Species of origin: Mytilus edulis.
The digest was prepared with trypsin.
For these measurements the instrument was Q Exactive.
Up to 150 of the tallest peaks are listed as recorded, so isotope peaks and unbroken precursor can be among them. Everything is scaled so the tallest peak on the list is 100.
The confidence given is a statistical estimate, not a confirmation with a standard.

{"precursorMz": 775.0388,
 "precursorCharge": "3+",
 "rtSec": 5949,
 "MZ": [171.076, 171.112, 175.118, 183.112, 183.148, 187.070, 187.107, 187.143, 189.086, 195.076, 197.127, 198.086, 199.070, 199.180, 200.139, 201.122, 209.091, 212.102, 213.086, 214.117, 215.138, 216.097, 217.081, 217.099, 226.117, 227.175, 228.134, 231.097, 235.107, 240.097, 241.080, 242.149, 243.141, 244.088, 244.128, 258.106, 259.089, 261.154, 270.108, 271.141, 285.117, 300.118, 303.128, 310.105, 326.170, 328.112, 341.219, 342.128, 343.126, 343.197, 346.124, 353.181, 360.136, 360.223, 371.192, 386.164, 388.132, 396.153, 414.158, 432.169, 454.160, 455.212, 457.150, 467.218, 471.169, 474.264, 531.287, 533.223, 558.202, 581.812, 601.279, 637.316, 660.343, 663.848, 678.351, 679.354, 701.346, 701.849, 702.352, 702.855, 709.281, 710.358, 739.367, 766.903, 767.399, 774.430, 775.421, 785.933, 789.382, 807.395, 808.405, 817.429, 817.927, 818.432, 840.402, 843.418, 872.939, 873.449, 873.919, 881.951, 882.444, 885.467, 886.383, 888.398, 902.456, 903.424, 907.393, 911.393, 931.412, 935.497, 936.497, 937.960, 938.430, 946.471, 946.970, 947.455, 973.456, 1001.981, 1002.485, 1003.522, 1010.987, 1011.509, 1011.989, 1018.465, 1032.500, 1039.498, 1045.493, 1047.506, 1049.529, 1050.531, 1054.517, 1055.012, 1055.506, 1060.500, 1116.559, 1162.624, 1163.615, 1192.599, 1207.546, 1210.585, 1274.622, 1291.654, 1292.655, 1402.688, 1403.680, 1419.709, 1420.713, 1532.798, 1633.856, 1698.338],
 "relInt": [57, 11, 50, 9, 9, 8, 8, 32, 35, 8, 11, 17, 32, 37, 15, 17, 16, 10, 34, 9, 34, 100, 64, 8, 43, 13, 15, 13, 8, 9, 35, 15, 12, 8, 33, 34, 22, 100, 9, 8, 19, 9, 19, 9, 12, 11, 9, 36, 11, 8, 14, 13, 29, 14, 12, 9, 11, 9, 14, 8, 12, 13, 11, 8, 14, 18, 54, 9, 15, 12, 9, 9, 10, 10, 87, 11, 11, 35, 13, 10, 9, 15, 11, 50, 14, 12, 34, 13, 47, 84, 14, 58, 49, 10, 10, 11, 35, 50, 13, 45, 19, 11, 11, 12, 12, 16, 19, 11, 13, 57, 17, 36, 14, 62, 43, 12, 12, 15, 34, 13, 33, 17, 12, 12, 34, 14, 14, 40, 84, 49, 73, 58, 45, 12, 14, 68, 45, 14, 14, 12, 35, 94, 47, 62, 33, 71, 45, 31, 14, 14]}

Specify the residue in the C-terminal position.
Lysine, symbol K.

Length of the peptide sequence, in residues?
The peptide has 21 residues.

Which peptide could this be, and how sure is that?
SGASEEETLQELNKEFGNVNK
Conf.: confident, 99%

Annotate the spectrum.
187.14 -> int(TL-CO) | 189.09 -> int(SE-CO) | 197.13 -> int(TL-H2O) | 198.09 -> b3-H2O | 199.07 -> int(SE-H2O) | 200.14 -> int(LN-CO) | 213.09 -> int(ET-H2O) | 214.12 -> int(NV) | 215.14 -> int(TL) | 216.10 -> b3 | 217.08 -> int(SE) | 217.10 -> b3 isotope | 228.13 -> int(LN) | 231.10 -> int(ET) | 240.10 -> int(QE-H2O) | 241.08 -> int(EE-H2O) | 242.15 -> int(LQ) | 244.13 -> y2-NH3 | 258.11 -> int(QE) | 259.09 -> int(EE) | 261.15 -> y2 | 271.14 -> int(GNV) | 285.12 -> b4-H2O | 303.13 -> b4 | 328.11 -> int(SEE-H2O) | 342.13 -> int(EET-H2O) | 343.20 -> y3-NH3 | 346.12 -> int(SEE) | 353.18 -> int(LQE-H2O) | 360.14 -> int(EET) | 360.22 -> y3 | 371.19 -> int(LQE) | 388.13 -> int(EEE) | 414.16 -> b5-H2O | 432.17 -> b5 | 474.26 -> y4 | 531.29 -> y5 | 581.81 -> y10^2 | 678.35 -> y6 | 679.35 -> y6 isotope | 701.35 -> y12-H2O^2 | 701.85 -> y12-NH3^2 | 702.35 -> y12-NH3^2 isotope | 702.86 -> y12-NH3^2 2nd isotope | 710.36 -> y12^2 | 766.90 -> y13^2 | 767.40 -> y13^2 isotope | 789.38 -> y7-H2O | 807.40 -> y7 | 808.41 -> y7 isotope | 817.43 -> y14^2 | 817.93 -> y14^2 isotope | 818.43 -> y14^2 2nd isotope | 872.94 -> y15-H2O^2 | 873.45 -> y15-NH3^2 | 881.95 -> y15^2 | 886.38 -> b9-H2O | 888.40 -> b16-NH3^2 | 935.50 -> y8 | 936.50 -> y8 isotope | 937.96 -> y16-NH3^2 | 946.47 -> y16^2 | 946.97 -> y16^2 isotope | 1001.98 -> y17-H2O^2 | 1002.49 -> y17-NH3^2 | 1010.99 -> y17^2 | 1032.50 -> y9-NH3 | 1045.49 -> y18-H2O^2 | 1049.53 -> y9 | 1050.53 -> y9 isotope | 1054.52 -> y18^2 | 1055.01 -> y18^2 isotope | 1055.51 -> y18^2 2nd isotope | 1162.62 -> y10 | 1274.62 -> y11-NH3 | 1291.65 -> y11 | 1292.66 -> y11 isotope | 1402.69 -> y12-NH3 | 1403.68 -> y12-NH3 isotope | 1419.71 -> y12 | 1420.71 -> y12 isotope | 1532.80 -> y13 | 1633.86 -> y14

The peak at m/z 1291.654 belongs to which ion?
It is y11 at m/z 1291.654: the last 11 residues (ELNKEFGNVNK), charge 1+.

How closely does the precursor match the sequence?
Against the calculated m/z of 775.0398, the error is -1.3 ppm.

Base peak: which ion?
The m/z 216.097 peak is b3, meaning the first 3 residues (SGA), charge 1+.